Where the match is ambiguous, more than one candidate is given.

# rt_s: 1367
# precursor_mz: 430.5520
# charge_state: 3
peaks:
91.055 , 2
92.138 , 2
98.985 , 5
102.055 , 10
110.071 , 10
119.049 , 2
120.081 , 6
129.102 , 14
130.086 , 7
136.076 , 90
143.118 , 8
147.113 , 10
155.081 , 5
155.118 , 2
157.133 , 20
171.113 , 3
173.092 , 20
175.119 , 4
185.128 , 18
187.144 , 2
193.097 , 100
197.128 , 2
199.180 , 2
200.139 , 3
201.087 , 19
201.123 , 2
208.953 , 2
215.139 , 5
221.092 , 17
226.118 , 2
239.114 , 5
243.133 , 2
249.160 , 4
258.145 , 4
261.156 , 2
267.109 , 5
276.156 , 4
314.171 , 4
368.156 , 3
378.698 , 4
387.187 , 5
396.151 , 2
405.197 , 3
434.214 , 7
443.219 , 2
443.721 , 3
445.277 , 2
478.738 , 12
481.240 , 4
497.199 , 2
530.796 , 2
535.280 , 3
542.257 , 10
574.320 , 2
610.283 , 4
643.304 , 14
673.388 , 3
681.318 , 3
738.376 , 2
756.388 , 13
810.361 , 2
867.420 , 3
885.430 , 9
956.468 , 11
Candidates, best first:
- GYIAQ(deam)LTHEEK	0.99
Formula: C57H88N14O20 | Mass error: +3.3 ppm | Share of listed intensity explained: 82% | Backbone bonds with an ion: 8 of 10 | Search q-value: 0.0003 | Protein's organism: Acetivibrio thermocellus
Assignments: imm(E) 102.055 | imm(H) 110.071 | y1-H2O 129.102 | y1-NH3 130.086 | imm(Y) 136.076 | y1 147.113 | IA-CO internal 157.133 | AQ(deam)-CO internal 173.092 | IA internal 185.128 | LT-CO internal 187.144 | a2 193.097 | LT-H2O internal 197.128 | AQ(deam) internal 201.087 | LT internal 215.139 | b2 221.092 | TH internal 239.114 | Q(deam)L internal 243.133 | y2-H2O 258.145 | HE internal 267.109 | y2 276.156 | IAQ(deam) internal 314.171 | THE internal 368.156 | y6++ 378.698 | y3-H2O 387.187 | HEE internal 396.151 | y3 405.197 | y8++ 478.738 | Q(deam)LTH internal 481.240 | THEE internal 497.199 | y9++ 535.280 | y4 542.257 | y5 643.304 | y6-H2O 738.376 | y6 756.388 | y8 956.468

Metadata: Conditions of this sample: organism: SEM1b microbial consortium (Ruminiclostridium thermocellum, Coprothermobacter proteolyticus, Methanothermobacter thermautotrophicus and others); material: cells from culture; medium: spruce cellulose medium; time: 23 h. Peptides were produced with trypsin as the protease. MS2 spectra: HCD, acquired on Q Exactive.